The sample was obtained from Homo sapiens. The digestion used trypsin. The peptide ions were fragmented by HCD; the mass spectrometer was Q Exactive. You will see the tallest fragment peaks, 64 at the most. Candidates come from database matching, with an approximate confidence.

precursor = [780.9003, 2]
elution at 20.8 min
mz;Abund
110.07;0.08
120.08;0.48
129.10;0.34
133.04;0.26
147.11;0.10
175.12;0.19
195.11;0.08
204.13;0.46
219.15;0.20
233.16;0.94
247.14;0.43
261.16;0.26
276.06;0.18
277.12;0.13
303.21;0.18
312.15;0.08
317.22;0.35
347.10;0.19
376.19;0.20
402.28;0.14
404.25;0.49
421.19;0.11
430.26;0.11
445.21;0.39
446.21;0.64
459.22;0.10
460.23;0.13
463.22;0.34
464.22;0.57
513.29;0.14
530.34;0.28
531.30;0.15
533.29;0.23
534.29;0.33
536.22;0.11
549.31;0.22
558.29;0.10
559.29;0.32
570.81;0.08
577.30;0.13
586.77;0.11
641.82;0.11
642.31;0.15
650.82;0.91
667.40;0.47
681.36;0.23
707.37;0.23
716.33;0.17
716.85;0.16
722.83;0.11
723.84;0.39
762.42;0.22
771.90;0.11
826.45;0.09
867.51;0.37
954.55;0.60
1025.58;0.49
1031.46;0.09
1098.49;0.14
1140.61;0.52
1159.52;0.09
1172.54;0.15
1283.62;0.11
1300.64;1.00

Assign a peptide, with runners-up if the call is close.
#1 FIC(+57.02)DASSLHQVRK (0.99)

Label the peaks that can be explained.
immonium H 110.07
immonium F 120.08
y1-H2O 129.10
immonium C(cam) 133.04
y1 147.11
a2 233.16
b2 261.16
C(+57.02)D internal 276.06
y2 303.21
C(+57.02)DA internal 347.10
y3 402.28
b3 421.19
y9++ 513.29
y4 530.34
b4 536.22
y10++ 570.81
y11-H2O++ 641.82
y11-NH3++ 642.31
y11++ 650.82
y5 667.40
y12++ 707.37
parent-H2O++ 771.90
y7 867.51
y8 954.55
y9 1025.58
b9 1031.46
y10 1140.61
b10 1159.52
y11-NH3 1283.62
y11 1300.64

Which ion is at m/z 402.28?
m/z 402.28: y3, the last 3 residues (VRK), charge 1+.

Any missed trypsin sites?
1 missed, following R12.

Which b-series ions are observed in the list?
b2, b3, b4, b9 and b10.